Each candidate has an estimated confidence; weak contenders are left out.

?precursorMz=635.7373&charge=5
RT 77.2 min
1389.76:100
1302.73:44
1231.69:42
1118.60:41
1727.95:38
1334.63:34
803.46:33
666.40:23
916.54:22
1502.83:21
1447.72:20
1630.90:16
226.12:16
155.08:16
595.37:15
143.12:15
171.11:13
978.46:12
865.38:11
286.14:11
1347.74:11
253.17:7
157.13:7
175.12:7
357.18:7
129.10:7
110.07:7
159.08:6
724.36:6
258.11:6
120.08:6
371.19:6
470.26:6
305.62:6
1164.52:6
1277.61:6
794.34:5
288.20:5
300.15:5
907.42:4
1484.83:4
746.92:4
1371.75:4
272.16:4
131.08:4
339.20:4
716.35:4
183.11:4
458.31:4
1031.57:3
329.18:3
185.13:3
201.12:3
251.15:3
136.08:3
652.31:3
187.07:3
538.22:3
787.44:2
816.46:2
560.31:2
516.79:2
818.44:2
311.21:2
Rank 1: VADALANAAGHLDDLPGALSALSDLHAHK[Acetyl]LR (0.99)
Calculated mass: 3173.6582 Da
Error: -2.5 ppm
Bonds covered: 21 of 30
Stretches of unproven order: V1-A2, A6-D14
Peak annotations:
ion	m/z
y12	1389.76
y11	1302.73
y10	1231.69
y9	1118.60
y16	1727.95
b14	1334.63
y6	803.46
y5	666.40
y7	916.54
y13	1502.83
b15	1447.72
y15	1630.90
int PGA	226.12
int PG	155.08
y4	595.37
a2	143.12
b2	171.11
b3	286.14
int AL-CO	157.13
y1	175.12
b4	357.18
imm. H	110.07
int SA	159.08
b15²⁺	724.36
int ADA	258.11
int ADAL	371.19
b5	470.26
y2	288.20
int DAL	300.15
y13-H2O	1484.83
y12-H2O	1371.75
int ALS	272.16
int SA-CO	131.08
int LPGA	339.20
int LS-H2O	183.11
y3	458.31
y8	1031.57
a4	329.18
int AL	185.13
int LS	201.12
int HL	251.15
int AD	187.07
y14²⁺	787.44

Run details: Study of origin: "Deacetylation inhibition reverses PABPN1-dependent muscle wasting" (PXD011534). Sampled organism(s): Mus musculus. The sample was digested using trypsin. Acquisition was done on Q Exactive.